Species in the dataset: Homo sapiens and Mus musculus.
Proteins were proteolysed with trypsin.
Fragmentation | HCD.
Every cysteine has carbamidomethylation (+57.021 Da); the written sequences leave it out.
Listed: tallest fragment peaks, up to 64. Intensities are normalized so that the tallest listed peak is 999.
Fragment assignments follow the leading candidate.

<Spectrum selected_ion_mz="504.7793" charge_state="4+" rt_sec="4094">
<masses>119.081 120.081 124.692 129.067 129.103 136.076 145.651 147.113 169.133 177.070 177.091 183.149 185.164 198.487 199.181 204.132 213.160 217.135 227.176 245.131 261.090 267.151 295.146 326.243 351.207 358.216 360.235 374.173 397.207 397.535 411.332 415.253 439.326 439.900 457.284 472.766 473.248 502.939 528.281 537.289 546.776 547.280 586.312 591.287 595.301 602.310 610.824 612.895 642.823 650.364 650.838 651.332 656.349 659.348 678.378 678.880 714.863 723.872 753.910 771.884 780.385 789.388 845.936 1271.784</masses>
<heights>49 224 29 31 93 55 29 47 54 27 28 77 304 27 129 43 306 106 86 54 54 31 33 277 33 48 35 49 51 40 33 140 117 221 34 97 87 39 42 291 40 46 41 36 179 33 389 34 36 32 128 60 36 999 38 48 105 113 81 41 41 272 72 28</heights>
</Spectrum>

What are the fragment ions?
[(147.113, "y1 +K"), (204.132, "y2 +G"), (360.235, "y3 +R"), (415.253, "y7++"), (472.766, "y8++ +D"), (537.289, "y9++ +E"), (610.824, "y10++ +F"), (659.348, "y11++ +P"), (439.900, "y11+++"), (723.872, "y12++ +E"), (789.388, "y13++ +M"), (845.936, "y14++ +L"), (213.160, "b2 +LV"), (326.243, "b3 +I"), (439.326, "b4 +L"), (129.103, "y1-H2O"), (528.281, "y9-H2O++"), (602.310, "y10-NH3++"), (650.838, "y11-NH3++"), (714.863, "y12-H2O++"), (780.385, "y13-H2O++"), (185.164, "a2"), (411.332, "a4"), (199.181, "int IL-CO"), (217.135, "int LM-CO"), (227.176, "int IL"), (245.131, "int LM"), (261.090, "int ME"), (358.216, "int ILM"), (374.173, "int LME"), (457.284, "int VILM"), (120.081, "F immonium")]

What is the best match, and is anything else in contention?
LVILMEPFEDALRERGK (confidence 99%)

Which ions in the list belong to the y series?
y1, y2, y3, y7, y8, y9, y10, y11, y12, y13 and y14.